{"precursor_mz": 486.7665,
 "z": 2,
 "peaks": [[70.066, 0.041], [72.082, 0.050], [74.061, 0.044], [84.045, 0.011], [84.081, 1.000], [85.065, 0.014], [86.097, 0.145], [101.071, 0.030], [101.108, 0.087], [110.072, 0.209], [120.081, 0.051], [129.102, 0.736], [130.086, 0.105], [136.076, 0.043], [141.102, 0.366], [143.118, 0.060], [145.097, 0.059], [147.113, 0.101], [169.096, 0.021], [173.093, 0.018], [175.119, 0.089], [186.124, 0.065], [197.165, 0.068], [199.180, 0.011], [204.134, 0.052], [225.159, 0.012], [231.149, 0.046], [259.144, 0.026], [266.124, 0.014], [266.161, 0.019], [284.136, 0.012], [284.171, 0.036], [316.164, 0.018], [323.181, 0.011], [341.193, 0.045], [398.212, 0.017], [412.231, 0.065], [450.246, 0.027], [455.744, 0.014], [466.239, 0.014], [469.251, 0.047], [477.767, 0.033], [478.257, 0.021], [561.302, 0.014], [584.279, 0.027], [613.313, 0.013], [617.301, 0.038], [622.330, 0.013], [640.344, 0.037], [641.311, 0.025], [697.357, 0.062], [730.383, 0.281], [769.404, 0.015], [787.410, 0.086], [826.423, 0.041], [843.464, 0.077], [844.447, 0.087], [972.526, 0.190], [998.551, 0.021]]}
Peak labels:
ion	m/z
y1	147.113
y2	284.171
y3	341.193
y4	412.231
y6	640.344
y7	787.410
b1	186.124
b4	561.302
b7	826.423
y1-H2O	129.102
y1-NH3	130.086
y2-H2O	266.161
y3-H2O	323.181
y6-H2O	622.330
y7-H2O	769.404
b2-NH3	316.164
prec-H2O(2+)	477.767
prec-NH3(2+)	478.257
prec	972.526
internal AGH	266.124
K-NH3 immonium	84.081
L/I immonium	86.097
K immonium	101.108
H immonium	110.072
F immonium	120.081
Assignment: [+57.0215]-KFLDAGHK (55%); else K[+57.0215]FLDAGHK (15%); else none of these (30%)
Precursor neutral mass: 971.518 Da

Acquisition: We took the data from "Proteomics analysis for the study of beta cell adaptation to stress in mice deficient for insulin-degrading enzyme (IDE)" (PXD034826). Sample: Mus musculus. The sample: strain: NOD; material: pancreatic islets. The digest was prepared with trypsin. Recorded on timsTOF. Fragment m/z values are singly charged equivalents where a charge could be assigned, and as recorded otherwise.